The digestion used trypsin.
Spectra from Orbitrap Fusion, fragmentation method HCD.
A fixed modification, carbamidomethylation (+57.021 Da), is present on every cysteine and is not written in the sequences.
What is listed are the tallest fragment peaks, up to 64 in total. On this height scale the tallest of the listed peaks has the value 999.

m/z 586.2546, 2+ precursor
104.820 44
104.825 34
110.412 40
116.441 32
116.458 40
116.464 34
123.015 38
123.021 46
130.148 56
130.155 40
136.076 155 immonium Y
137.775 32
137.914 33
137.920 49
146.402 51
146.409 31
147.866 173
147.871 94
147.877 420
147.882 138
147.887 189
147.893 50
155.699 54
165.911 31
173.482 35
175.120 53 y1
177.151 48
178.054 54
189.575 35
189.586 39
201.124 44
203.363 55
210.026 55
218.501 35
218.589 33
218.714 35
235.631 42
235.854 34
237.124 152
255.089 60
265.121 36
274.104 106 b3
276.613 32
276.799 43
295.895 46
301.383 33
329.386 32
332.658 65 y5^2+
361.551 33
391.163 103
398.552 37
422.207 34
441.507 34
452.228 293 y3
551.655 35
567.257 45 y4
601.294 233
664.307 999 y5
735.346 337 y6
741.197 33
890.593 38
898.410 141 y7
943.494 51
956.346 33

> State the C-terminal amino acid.
Arginine, written R.

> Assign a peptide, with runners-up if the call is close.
{"GDTYAPDYNR": 0.99}

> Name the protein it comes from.
YicC family protein (DVU_0898, Q72DN1), residues 100 to 109.